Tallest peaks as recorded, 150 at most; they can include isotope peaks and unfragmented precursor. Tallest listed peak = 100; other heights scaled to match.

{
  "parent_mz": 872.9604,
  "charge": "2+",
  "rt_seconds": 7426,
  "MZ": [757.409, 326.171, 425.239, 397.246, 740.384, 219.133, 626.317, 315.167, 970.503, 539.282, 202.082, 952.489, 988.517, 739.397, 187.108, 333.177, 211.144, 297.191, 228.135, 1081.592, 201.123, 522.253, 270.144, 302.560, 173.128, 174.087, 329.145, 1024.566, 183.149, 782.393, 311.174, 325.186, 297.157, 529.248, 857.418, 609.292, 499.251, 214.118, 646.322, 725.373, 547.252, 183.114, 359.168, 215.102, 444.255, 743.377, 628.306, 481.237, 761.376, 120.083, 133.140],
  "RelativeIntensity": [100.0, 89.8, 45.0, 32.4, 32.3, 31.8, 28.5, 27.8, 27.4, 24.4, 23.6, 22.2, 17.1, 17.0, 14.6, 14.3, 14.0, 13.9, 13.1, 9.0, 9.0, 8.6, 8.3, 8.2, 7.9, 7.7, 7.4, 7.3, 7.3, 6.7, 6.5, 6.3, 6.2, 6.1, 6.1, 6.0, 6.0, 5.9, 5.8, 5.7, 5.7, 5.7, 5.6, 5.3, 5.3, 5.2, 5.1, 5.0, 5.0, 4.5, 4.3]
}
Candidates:
#1 GAVSTTFGPGIPLDVNSI (probable, 90%)
Mods: none
Mass error: +1.1 ppm
Residues whose order the peaks leave open: G1-V3, T5-F7, P9-I11, P12-V15, S17-I18
Fragment ions:
y2 219.133
y3 333.177
y7 757.409
y10 1024.566
y11 1081.592
b3 228.135
b4 315.167
b11 988.517
y2-H2O 201.123
y7-H2O 739.397
y7-NH3 740.384
b4-H2O 297.157
b6-H2O 499.251
b7-H2O 646.322
b10-H2O 857.418
b11-H2O 970.503
internal NS-CO 174.087
internal IP-CO 183.149
internal VS 187.108
internal NS 202.082
internal IP 211.144
internal VN 214.118
internal DV 215.102
internal GPGI 325.186
internal PLD 326.171
internal DVN 329.145
internal PLDV 425.239
internal PLDVN 539.282
internal PLDVNS 626.317
Imm-F 120.083

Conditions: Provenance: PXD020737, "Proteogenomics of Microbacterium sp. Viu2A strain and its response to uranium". The sample is from Microbacterium sp. Recorded for this sample: strain: Viu2A. Proteolysis: trypsin. Instrument: Q Exactive HF.